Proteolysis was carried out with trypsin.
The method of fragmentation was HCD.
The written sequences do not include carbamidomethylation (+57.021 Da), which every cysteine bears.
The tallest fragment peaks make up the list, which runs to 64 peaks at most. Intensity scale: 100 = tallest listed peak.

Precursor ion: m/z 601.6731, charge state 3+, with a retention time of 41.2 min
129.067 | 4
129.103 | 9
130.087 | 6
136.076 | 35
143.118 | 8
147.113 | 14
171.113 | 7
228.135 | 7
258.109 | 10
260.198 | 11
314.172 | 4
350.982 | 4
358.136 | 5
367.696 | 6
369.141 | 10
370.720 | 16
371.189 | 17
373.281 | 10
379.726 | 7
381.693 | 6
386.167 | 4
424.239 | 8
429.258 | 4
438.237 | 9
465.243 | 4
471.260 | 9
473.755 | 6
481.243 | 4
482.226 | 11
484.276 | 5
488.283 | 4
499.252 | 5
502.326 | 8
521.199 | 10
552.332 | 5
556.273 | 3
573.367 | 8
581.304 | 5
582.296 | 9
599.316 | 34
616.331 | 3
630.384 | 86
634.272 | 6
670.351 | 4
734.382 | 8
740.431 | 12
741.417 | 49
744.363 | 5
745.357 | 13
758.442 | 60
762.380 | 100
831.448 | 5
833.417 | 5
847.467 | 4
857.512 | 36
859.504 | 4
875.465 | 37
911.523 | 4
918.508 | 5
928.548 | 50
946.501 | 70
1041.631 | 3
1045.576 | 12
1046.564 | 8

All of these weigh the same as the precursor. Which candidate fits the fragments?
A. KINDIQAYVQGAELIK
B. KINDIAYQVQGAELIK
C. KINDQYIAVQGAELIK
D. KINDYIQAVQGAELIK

Which one? C, KINDQYIAVQGAELIK. b and y ions with a match: 14 for A, 14 for B, 21 for C and 17 for D.

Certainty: 99%
Marked peaks: int GA (129.067), y1-H2O (129.103), y1-NH3 (130.087), imm. Y (136.076), int AV-CO (143.118), y1 (147.113), int AV (171.113), int IN (228.135), int GAE (258.109), y2 (260.198), int AEL (314.172), int NDQ (358.136), y7-H2O++ (370.720), y3 (373.281), y7++ (379.726), b6++ (381.693), int QGAE (386.167), y8++ (429.258), b7++ (438.237), b8-NH3++ (465.243), b4 (471.260), b8++ (473.755), y4 (502.326), int NDQY (521.199), y5 (573.367), b5-H2O (581.304), b5-NH3 (582.296), b5 (599.316), y6 (630.384), a6 (734.382), y7-H2O (740.431), y7-NH3 (741.417), b6-H2O (744.363), b6-NH3 (745.357), y7 (758.442), b6 (762.380), a7 (847.467), y8 (857.512), b7 (875.465), y9-NH3 (911.523), a8 (918.508), y9 (928.548), b8 (946.501), y10 (1041.631), b9 (1045.576)